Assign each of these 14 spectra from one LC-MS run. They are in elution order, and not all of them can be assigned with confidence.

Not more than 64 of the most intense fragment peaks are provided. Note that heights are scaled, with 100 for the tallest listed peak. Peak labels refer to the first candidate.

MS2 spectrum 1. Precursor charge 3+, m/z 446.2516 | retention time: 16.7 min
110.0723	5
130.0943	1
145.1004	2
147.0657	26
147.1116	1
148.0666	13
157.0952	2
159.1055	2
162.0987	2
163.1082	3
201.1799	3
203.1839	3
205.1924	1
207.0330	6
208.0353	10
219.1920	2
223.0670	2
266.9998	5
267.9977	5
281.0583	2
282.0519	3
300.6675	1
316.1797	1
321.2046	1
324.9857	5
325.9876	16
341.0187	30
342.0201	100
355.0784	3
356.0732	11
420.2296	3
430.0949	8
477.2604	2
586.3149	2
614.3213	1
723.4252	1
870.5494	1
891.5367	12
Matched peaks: 110.07 (imm. H), 477.26 (b2), 586.31 (a3), 614.32 (b3), 723.43 (y4)
Peptide matches:
- (itraq8)-DGHQGSK(itraq8) - fair

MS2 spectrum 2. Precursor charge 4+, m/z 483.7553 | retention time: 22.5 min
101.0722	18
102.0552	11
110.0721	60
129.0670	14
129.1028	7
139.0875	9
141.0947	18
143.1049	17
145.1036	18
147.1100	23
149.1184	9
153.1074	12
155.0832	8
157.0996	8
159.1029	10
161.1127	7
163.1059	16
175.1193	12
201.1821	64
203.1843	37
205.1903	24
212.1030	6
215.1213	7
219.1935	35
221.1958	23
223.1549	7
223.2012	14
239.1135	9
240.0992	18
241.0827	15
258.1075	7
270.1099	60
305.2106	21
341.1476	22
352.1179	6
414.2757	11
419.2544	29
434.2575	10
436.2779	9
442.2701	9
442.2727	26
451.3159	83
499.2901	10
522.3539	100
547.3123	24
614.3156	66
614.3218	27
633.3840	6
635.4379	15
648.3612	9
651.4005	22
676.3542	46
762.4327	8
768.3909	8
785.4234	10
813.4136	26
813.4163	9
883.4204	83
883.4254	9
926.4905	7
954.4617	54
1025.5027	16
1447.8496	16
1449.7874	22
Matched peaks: 101.07 (imm. Q), 102.06 (imm. E), 110.07 (imm. H), 258.11 (int. DAA), 270.11 (int. GDP), 305.21 (intact tag), 341.15 (int. PGDA), 414.28 (a1), 442.27 (b1), 451.32 (y1), 499.29 (b2), 522.35 (y2), 614.32 (b3), 633.38 (y3-H2O), 651.40 (y3), 762.43 (y4-NH3), 768.39 (b5), 883.42 (b6), 954.46 (b7), 1025.50 (b8)
Peptide matches:
- (itraq8)-HGDPGDAAQQEAK(itraq8) - firm
Modified residues: an iTRAQ 8-plex tag on the N-terminus and an iTRAQ 8-plex tag on K13
Calculated monoisotopic mass: 1930.9958 Da
Precursor error: -1.9 ppm
Protein match: Programmed cell death protein 5 (PDCD5, O14737)
Residues whose order the peaks leave open: P4-G5

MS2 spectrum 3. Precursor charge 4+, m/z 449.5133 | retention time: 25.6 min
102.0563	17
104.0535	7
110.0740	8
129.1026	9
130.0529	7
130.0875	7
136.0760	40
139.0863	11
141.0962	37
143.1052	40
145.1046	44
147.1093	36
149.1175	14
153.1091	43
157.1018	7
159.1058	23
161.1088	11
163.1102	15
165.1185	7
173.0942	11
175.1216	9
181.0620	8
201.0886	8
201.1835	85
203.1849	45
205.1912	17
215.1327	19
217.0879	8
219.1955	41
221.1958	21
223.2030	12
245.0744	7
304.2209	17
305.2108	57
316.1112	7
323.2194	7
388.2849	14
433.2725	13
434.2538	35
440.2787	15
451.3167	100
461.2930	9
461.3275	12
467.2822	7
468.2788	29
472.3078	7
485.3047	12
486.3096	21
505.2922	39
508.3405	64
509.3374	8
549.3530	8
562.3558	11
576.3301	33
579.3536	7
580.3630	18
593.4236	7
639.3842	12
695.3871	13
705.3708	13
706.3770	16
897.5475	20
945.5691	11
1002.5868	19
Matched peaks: 102.06 (imm. E), 136.08 (imm. Y), 305.21 (intact tag), 440.28 (a1), 451.32 (y1), 468.28 (b1), 486.31 (b3++), 562.36 (y2-H2O), 580.36 (y2), 695.39 (y3)
Peptide matches:
- (itraq8)-YK(itraq8)AEDEK(itraq8) - firm
Modified residues: an iTRAQ 8-plex tag on the N-terminus, an iTRAQ 8-plex tag on K2 and an iTRAQ 8-plex tag on K7
Calculated monoisotopic mass: 1794.0291 Da
Precursor error: -2.8 ppm
Protein match: Heat shock cognate 71 kDa protein (HSPA8, P11142)
Residues whose order the peaks leave open: K2-A3

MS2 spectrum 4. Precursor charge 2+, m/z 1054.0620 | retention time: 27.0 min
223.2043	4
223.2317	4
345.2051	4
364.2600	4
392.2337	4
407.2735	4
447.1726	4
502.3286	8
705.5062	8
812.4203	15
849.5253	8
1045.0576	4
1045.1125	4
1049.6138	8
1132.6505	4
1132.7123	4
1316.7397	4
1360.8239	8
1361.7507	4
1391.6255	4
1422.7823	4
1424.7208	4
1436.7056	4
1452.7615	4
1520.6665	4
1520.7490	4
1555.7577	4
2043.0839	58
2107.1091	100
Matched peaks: 812.42 (b4), 849.53 (y4), 1045.06 (parent-H2O++), 1049.61 (y6), 1424.72 (y9), 2107.11 (parent)
Peptide matches:
- (itraq8)-SQYEVM(ox)AEQNRK(itraq8) - good
Modified residues: an iTRAQ 8-plex tag on the N-terminus, oxidation on M6 and an iTRAQ 8-plex tag on K12
Calculated monoisotopic mass: 2106.0989 Da
Precursor error: +5.0 ppm
Protein match: Keratin, type I cytoskeletal 19 (KRT19, P08727)
Residues whose order the peaks leave open: S1-Y3, V5-M6, A7-E8, Q9-K12

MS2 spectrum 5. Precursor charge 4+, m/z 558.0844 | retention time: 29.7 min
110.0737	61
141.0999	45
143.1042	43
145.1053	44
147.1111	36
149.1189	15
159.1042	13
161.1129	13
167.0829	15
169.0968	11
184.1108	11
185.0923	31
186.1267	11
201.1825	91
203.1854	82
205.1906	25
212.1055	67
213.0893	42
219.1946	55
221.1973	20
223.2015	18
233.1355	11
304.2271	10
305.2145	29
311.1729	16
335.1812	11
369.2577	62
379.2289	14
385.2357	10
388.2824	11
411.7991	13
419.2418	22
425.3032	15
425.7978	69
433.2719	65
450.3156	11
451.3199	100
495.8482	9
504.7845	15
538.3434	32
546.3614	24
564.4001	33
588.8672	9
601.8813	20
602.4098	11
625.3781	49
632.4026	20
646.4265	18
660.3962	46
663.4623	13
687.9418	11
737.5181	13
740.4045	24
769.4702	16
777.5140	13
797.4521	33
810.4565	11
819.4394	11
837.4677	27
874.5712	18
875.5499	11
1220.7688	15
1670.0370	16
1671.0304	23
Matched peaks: 369.26 (b1++), 419.24 (y5++), 425.80 (b2++), 451.32 (y1), 538.34 (y2), 601.88 (b6-H2O++), 625.38 (y3), 687.94 (b8-H2O++), 737.52 (b1), 740.40 (y4), 819.44 (y5-H2O), 837.47 (y5), 1220.77 (b6)
Peptide matches:
- (itraq8)-K(itraq8)LPATTATPDSSK(itraq8) - firm
Modified residues: an iTRAQ 8-plex tag on the N-terminus, an iTRAQ 8-plex tag on K1 and an iTRAQ 8-plex tag on K13
Calculated monoisotopic mass: 2228.3144 Da
Precursor error: -2.7 ppm
Protein match: SH3 domain-containing kinase-binding protein 1 (SH3KBP1, Q96B97)
Residues whose order the peaks leave open: P3-T6, A7-T8

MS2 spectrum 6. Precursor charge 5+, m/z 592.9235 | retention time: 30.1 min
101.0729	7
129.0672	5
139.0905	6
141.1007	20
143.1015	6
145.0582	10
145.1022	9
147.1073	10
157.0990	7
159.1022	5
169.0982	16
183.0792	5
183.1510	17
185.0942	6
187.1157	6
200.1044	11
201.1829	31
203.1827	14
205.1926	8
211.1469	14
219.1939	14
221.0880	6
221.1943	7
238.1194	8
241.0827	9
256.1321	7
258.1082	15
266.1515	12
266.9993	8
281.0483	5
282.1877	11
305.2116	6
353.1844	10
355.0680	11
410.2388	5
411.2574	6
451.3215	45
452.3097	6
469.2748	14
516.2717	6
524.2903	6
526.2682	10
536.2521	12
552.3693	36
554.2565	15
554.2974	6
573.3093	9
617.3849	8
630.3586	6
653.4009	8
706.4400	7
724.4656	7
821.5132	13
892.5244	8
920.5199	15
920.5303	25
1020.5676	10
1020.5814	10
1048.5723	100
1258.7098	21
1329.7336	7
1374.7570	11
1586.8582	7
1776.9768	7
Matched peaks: 101.07 (imm. Q), 238.12 (int. PAS-H2O), 256.13 (int. PAS), 266.15 (int. PPA), 305.21 (intact tag), 353.18 (int. PPAS), 410.24 (int. QPLA), 411.26 (y5++), 451.32 (y1), 516.27 (b7-NH3++), 552.37 (y2), 573.31 (b8++), 630.36 (y11-H2O++), 653.40 (y3), 706.44 (y4-H2O), 821.51 (y5), 892.52 (a6), 920.52 (b6), 1020.58 (a7), 1048.57 (b7), 1258.71 (b9), 1329.73 (b10), 1374.76 (y12), 1586.86 (b12)
Peptide matches:
- (itraq8)-RATASEQPLAQEPPASGGSPATTK(itraq8) - good
Modified residues: an iTRAQ 8-plex tag on the N-terminus and an iTRAQ 8-plex tag on K24
Calculated monoisotopic mass: 2959.5824 Da
Precursor error: -0.4 ppm
Protein match: Ladinin-1 (LAD1, O00515)
Residues whose order the peaks leave open: R1-E6, Q11-E12, P13-S19, P20-A21

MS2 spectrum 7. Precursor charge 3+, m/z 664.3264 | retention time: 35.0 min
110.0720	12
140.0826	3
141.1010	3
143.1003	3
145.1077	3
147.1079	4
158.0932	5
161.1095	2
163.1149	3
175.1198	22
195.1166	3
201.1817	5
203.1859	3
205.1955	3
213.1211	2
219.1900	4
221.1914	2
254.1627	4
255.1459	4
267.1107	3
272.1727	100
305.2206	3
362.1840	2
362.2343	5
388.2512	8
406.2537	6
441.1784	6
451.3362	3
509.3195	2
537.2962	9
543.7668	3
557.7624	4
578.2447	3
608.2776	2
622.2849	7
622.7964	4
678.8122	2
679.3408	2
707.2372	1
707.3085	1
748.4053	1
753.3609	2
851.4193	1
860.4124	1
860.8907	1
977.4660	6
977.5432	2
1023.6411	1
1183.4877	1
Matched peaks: 110.07 (imm. H), 158.09 (y1-NH3), 175.12 (y1), 254.16 (y2-H2O), 255.15 (y2-NH3), 267.11 (int. HE), 272.17 (y2), 406.25 (b1), 537.30 (b2), 557.76 (b8++), 622.28 (b9++), 748.41 (b5), 860.41 (b13++), 977.47 (b7)
Peptide matches:
- (itraq8)-TMPGGNDHEIFTDPR - firm
Modified residues: an iTRAQ 8-plex tag on the N-terminus
Calculated monoisotopic mass: 1989.9521 Da
Precursor error: +2.6 ppm
Protein match: Phosphomannomutase 2 (PMM2, O15305)
Residues whose order the peaks leave open: P3-G5, N6-D7, I10-D13

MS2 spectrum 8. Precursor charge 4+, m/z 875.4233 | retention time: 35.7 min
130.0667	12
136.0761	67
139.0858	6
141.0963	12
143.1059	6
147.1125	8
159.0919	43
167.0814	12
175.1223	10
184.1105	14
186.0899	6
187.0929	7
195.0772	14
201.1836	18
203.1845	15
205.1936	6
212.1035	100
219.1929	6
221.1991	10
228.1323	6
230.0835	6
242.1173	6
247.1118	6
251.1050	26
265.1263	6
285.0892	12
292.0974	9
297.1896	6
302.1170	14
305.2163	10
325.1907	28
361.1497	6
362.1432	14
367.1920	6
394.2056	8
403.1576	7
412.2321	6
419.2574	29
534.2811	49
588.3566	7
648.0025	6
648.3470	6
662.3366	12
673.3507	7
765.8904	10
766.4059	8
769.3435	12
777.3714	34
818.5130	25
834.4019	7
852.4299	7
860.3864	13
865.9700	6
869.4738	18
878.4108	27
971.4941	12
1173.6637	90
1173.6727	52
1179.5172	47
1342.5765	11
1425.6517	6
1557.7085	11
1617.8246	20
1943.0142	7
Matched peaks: 136.08 (imm. Y), 159.09 (imm. W), 175.12 (y1), 212.10 (int. NP), 228.13 (int. NL), 403.16 (int. DTW), 419.26 (b1), 534.28 (b2), 648.00 (y16+++), 662.34 (b3), 673.35 (y10++), 765.89 (y12++), 777.37 (b4), 818.51 (y4), 865.97 (y14++), 878.41 (b5), 971.49 (y16++), 1173.66 (y8), 1179.52 (b7), 1342.58 (b8), 1617.82 (y13)
Peptide matches:
- (itraq8)-NDQDTWDYTNPNLSGQGDPGSNPNK(itraq8)R - firm
Modified residues: an iTRAQ 8-plex tag on the N-terminus and an iTRAQ 8-plex tag on K25
Calculated monoisotopic mass: 3497.6657 Da
Precursor error: -0.5 ppm
Protein match: Heterogeneous nuclear ribonucleoprotein L (HNRNPL, P14866)
Residues whose order the peaks leave open: W6-D7, T9-N10, P11-N12, G15-Q16, G17-D18, P19-N22, P23-K25

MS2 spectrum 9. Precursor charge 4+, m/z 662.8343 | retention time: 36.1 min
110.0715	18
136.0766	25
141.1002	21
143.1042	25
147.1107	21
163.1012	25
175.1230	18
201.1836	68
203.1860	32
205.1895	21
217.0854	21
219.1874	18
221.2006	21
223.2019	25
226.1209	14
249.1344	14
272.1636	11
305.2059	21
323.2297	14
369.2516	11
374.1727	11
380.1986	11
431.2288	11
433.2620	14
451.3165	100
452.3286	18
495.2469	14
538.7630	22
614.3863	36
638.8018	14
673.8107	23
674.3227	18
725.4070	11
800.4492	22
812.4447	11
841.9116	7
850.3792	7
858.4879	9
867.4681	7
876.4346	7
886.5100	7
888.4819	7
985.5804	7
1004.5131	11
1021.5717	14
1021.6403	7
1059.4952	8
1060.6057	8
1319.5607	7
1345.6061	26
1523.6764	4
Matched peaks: 110.07 (imm. H), 136.08 (imm. Y), 272.16 (b2++), 380.20 (b4++), 451.32 (y1), 495.25 (b6++), 538.76 (b7++), 614.39 (y2), 638.80 (b9++), 725.41 (y3-H2O), 800.45 (y4), 1345.61 (b10-H2O)
Peptide matches:
- (itraq8)-THTDTESEASILGDSGEYK(itraq8) - good
Modified residues: an iTRAQ 8-plex tag on the N-terminus and an iTRAQ 8-plex tag on K19
Calculated monoisotopic mass: 2647.3074 Da
Precursor error: +0.2 ppm
Protein match: Peptidyl-tRNA hydrolase 2, mitochondrial (PTRH2, Q9Y3E5)
Residues whose order the peaks leave open: T1-H2, T3-D4, T5-E6, E8-A9, S10-S15, G16-E17

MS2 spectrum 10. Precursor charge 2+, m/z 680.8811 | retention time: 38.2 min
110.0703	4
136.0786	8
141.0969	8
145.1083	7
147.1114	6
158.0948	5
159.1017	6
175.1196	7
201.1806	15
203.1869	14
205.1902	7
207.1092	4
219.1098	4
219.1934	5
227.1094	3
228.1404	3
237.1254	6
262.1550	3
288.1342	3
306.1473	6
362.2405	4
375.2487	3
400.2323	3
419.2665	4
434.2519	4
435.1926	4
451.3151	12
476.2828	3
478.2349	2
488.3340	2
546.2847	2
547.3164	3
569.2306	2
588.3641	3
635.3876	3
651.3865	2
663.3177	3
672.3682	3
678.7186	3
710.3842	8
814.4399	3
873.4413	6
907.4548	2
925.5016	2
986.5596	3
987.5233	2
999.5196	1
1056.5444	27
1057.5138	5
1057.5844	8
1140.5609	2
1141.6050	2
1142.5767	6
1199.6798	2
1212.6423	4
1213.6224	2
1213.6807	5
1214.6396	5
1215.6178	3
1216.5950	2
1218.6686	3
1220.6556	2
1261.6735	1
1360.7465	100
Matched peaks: 136.08 (imm. Y), 158.09 (y1-NH3), 175.12 (y1), 262.16 (y2), 362.24 (b1), 476.28 (b3), 547.32 (b4), 651.39 (y5), 672.37 (parent-NH3++), 710.38 (b5), 814.44 (y6), 873.44 (b6), 999.52 (y9)
Peptide matches:
- (itraq8)-GGGAYYLISR - good
Modified residues: an iTRAQ 8-plex tag on the N-terminus
Calculated monoisotopic mass: 1359.7454 Da
Precursor error: +1.7 ppm
Residues whose order the peaks leave open: none

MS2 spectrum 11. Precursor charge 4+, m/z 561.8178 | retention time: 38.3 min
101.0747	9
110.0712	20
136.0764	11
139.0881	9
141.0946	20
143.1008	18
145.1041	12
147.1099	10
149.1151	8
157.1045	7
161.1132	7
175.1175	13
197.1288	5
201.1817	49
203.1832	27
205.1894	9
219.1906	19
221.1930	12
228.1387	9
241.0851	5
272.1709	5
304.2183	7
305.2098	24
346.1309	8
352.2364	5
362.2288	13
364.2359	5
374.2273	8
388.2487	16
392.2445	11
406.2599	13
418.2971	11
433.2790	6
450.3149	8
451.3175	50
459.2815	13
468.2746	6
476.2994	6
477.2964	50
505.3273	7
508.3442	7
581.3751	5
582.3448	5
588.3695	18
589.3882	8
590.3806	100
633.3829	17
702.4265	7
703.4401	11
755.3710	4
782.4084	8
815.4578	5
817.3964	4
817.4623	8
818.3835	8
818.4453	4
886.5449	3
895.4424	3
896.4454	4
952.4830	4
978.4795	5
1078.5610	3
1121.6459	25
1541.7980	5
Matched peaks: 305.21 (intact tag), 406.26 (b1), 451.32 (y1), 459.28 (b2-H2O), 477.30 (b2), 590.38 (b3), 1541.80 (y11)
Peptide matches:
- (itraq8)-TALINSTGEEVAM(ox)RK(itraq8) - good
Modified residues: an iTRAQ 8-plex tag on the N-terminus, oxidation on M13 and an iTRAQ 8-plex tag on K15
Calculated monoisotopic mass: 2243.2405 Da
Precursor error: +0.7 ppm
Protein match: Prelamin-A/C (LMNA, P02545)
Residues whose order the peaks leave open: N5-R14

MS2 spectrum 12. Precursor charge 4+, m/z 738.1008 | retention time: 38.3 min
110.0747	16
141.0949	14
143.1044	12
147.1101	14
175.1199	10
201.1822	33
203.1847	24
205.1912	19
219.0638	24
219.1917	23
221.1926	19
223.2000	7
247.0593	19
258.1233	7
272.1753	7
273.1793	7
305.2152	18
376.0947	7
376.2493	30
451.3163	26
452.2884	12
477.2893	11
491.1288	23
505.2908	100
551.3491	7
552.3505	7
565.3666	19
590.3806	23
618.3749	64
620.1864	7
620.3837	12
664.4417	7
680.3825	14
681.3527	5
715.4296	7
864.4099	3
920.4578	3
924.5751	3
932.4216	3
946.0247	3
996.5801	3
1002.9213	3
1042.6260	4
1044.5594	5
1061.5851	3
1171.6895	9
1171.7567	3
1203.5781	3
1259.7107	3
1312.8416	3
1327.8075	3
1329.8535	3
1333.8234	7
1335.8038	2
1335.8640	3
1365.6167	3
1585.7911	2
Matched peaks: 376.25 (b1), 451.32 (y1), 477.29 (a2), 491.13 (int. PC(mmts)ED), 505.29 (b2), 565.37 (y2), 590.38 (a3), 618.37 (b3), 680.38 (y3), 715.43 (b4), 864.41 (b5), 1044.56 (y7-NH3), 1061.59 (y7)
Peptide matches:
- (itraq8)-AEIPC(mmts)EDEQEQEHNGPLDNK(itraq8) - firm
Modified residues: an iTRAQ 8-plex tag on the N-terminus, methylthio (MMTS) blocking on C5 and an iTRAQ 8-plex tag on K20
Calculated monoisotopic mass: 2948.3742 Da
Precursor error: -0.0 ppm
Protein match: SRSF protein kinase 1 (SRPK1, Q96SB4)
Residues whose order the peaks leave open: E6-H13, N14-L17

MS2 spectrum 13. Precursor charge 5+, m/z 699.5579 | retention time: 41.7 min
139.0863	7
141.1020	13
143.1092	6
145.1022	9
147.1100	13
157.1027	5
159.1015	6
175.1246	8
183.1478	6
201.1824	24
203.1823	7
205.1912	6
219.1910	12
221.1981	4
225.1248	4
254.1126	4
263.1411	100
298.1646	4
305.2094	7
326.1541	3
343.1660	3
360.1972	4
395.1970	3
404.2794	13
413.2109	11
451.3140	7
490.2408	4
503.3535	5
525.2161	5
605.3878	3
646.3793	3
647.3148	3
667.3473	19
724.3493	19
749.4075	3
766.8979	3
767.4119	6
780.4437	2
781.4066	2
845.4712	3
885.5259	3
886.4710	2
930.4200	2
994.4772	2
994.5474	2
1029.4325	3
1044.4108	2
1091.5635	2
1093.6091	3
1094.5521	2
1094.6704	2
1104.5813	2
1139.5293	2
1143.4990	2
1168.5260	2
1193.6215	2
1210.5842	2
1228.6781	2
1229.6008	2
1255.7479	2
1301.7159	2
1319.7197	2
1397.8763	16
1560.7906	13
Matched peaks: 263.14 (y2), 404.28 (b1), 503.35 (b2), 667.35 (b10++), 724.35 (b11++), 1210.58 (y22++), 1560.79 (b12)
Peptide matches:
- (itraq8)-VVGDRENGSDNLPSSAGSGDK(itraq8)PLSDPAPF - good
Modified residues: an iTRAQ 8-plex tag on the N-terminus and an iTRAQ 8-plex tag on K21
Calculated monoisotopic mass: 3492.7582 Da
Precursor error: -1.5 ppm
Protein match: Tumor protein D54 (TPD52L2, O43399)
Residues whose order the peaks leave open: G3-N7, G8-D10, P13-A27, P28-F29

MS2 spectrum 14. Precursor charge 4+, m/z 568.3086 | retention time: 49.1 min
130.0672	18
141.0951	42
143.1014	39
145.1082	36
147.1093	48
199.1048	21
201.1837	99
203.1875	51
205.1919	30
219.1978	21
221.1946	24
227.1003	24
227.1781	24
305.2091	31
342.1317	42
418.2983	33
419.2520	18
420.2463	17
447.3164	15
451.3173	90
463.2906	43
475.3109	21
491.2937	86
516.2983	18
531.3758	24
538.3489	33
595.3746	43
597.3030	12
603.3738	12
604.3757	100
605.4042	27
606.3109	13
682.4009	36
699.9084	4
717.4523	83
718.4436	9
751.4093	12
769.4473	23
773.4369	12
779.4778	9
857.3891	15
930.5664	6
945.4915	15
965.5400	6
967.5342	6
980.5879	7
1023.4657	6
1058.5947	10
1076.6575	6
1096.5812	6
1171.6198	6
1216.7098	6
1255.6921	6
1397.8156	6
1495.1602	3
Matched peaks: 342.13 (int. DPE), 451.32 (y1), 463.29 (a1), 491.29 (b1), 538.35 (y2), 595.37 (y3), 597.30 (y9-H2O++), 604.38 (b2), 606.31 (y9++), 682.40 (y4), 717.45 (b3), 769.45 (y5)
Peptide matches:
- (itraq8)-WLLLNDPEDTSSGSK(itraq8) - firm
Modified residues: an iTRAQ 8-plex tag on the N-terminus and an iTRAQ 8-plex tag on K15
Calculated monoisotopic mass: 2269.2052 Da
Precursor error: +0.1 ppm
Protein match: Myoferlin (MYOF, Q9NZM1)
Residues whose order the peaks leave open: L4-D6, P7-T10

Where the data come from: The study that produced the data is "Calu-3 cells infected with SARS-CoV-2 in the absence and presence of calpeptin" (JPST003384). The biological source of the sample is Homo sapiens. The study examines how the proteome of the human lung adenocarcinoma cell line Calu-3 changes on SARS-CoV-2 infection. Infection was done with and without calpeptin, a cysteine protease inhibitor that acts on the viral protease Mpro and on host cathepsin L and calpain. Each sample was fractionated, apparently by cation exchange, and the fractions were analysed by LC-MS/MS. Experimental condition: strain: Calu-3; material: cells. Enzyme: trypsin. The data come from TripleTOF 5600.